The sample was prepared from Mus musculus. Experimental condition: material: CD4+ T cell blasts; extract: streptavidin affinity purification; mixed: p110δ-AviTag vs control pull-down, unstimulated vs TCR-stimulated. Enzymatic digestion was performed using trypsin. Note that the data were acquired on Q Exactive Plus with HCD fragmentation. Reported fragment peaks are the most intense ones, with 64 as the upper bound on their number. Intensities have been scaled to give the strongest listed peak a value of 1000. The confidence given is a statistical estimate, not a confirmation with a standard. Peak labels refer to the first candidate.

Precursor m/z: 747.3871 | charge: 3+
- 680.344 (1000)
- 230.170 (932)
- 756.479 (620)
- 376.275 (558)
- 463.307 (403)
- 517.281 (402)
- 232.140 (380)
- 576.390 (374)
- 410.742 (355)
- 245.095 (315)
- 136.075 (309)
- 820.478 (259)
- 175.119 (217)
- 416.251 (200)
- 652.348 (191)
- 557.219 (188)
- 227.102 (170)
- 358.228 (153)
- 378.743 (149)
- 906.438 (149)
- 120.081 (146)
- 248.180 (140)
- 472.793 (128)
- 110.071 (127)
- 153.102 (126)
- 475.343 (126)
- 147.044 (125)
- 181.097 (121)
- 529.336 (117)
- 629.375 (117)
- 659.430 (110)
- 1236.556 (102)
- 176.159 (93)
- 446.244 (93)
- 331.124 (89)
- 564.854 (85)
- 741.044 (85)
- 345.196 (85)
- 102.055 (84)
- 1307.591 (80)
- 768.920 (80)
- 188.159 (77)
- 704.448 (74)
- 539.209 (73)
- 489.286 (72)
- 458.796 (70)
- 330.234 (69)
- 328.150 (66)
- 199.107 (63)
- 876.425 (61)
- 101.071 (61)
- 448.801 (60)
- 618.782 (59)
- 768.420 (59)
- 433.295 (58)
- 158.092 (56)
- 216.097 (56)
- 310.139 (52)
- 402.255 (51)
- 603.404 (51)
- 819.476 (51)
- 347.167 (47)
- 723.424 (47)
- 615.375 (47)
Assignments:
102.06: imm(E)
136.08: imm(Y)
230.17: whole tag
310.14: int PET-H2O
328.15: int PET
331.12: int TND
345.20: b1
376.28: y1
378.74: y5-CH4SO++
410.74: y5++
446.24: b2
463.31: y2
489.29: a3
517.28: b3
557.22: int PETND
576.39: y3
652.35: a4
659.43: y4-CH4SO
680.34: b4
723.42: y4
756.48: y5-CH4SO
820.48: y5
906.44: b6
1236.56: b9
1307.59: b10
Assignment: [TMT6plex]-DTAYPETNDAIPM[Oxidation]ISK[TMT6plex]
Confidence: very high, 99%
Molecular formula: C92[13C]8H160N20[15N]2O33S; Calculated mass: 2239.1448 Da; Share of listed intensity explained: 62%; Cleavages seen: 12 of 15; Neutral mass: 2239.139 Da